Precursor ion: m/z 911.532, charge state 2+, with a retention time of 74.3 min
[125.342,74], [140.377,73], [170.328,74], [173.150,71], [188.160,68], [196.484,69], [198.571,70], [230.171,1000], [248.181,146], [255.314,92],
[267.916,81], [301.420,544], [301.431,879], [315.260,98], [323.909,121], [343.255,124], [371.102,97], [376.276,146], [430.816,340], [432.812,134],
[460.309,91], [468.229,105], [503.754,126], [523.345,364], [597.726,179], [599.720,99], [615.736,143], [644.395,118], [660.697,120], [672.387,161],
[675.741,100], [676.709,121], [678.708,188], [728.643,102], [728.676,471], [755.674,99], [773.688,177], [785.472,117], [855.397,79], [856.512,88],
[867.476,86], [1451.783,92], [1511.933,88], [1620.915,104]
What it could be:
- (+229.16)-LSQNIAVQTDFK(+229.16) (prob. 0.99)
Formula: C76[13C]8H138N18[15N]2O24
Matched intensity: 30%
Cleavages seen: 7 of 11
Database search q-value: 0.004
Protein: RING finger protein 214 (Rnf214, Q8BFU3)
Marked peaks:
- cleaved tag, 230.171
- a1, 315.260
- b1, 343.255
- y1, 376.276
- y2, 523.345
- a4, 644.395
- b4, 672.387
- b5, 785.472
- b6, 856.512
- y5, 867.476

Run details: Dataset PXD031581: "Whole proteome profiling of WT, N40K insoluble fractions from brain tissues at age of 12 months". Biological source: Mus musculus. Conditions of this sample: run type: fraction series; material: hippocampus; time: 12 months of age; extract: RIPA-insoluble fraction (8 M urea, 2% SDS); tmt mix: wild type and N40K transgenic; fraction: 15. Proteins were subjected to digestion with trypsin. The peptide ions were fragmented by HCD; the mass spectrometer was Q Exactive HF.